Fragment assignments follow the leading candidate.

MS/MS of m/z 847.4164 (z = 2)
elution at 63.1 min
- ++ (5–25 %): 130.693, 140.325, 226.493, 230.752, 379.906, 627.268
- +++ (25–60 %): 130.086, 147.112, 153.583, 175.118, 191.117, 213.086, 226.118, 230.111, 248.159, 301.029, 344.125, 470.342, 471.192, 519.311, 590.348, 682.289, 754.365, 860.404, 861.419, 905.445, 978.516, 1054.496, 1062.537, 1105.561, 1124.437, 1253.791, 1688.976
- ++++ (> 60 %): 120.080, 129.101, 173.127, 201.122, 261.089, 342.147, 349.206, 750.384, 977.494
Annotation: 147.112 -> y1 +K | 248.159 -> y2 +T | 349.206 -> y3 +T | 519.311 -> y5 +GL | 590.348 -> y6 +A | 750.384 -> y7 +C(+57.02) | 977.494 -> y9 +VQ | 1105.561 -> y10 +Q | 129.101 -> y1-H2O | 130.086 -> y1-NH3 | 342.147 -> b3-NH3 | 471.192 -> b4-NH3
Peptide call: QVMETQVQC(+57.02)AGLTTK (strong)
Modifications: carbamidomethylation on C9; Elemental formula: C69H120N20O25S2; Monoisotopic mass: 1692.8175 Da; Share of listed intensity explained: 38%; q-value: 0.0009; Protein: CBS domain-containing protein (NITMOv2_3859, A0A0K2GH30); Stretches of unproven order: Q1-T5, V7-Q8, G11-L12

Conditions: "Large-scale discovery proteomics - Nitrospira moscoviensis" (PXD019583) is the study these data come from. Organism(s): Nitrospira moscoviensis. Digested with trypsin. Which instrument? Q Exactive.